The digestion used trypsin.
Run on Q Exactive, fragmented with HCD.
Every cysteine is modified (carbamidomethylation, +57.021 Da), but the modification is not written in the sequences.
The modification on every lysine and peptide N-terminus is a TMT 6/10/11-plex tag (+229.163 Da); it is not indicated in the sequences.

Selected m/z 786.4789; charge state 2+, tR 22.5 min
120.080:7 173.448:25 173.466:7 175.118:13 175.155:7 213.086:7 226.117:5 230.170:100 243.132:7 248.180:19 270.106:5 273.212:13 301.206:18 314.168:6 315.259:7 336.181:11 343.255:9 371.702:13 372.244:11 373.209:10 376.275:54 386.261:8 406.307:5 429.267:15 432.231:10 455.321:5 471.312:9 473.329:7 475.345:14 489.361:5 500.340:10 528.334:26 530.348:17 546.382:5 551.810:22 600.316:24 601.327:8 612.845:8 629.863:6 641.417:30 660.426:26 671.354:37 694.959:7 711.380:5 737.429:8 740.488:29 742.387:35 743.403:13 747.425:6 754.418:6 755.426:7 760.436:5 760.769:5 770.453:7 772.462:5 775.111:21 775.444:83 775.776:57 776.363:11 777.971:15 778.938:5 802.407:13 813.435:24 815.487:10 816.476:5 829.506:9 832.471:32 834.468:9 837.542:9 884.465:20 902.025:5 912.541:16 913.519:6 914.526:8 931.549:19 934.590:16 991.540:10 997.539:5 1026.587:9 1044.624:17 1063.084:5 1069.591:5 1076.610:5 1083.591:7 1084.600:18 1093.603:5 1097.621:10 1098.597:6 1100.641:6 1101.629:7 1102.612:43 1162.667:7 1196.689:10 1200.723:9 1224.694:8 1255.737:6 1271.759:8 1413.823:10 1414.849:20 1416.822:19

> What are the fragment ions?
y1 +K 376.275
y2 +V 475.345
y3 +A 546.382
y4 +N 660.426
y5 +D 775.444
y6 +G 832.471
y7 +V 931.549
y8 +L 1044.624
y10 +GV 1200.723
y11 +A 1271.759
b1 +A 301.206
b2 +A 372.244
b3 +G 429.267
b4 +V 528.334
b5 +L 641.417
b6 +V 740.488
b8 +GD 912.541
b9 +N 1026.587
b10 +A 1097.621
b11 +V 1196.689
y7-H2O 913.519
y7-NH3 914.526
a1 273.212
a4 500.340
prec-NH3²⁺ 777.971
cleaved tag 230.170

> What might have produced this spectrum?
AAGVLVGDNAVK
Match confidence: 99%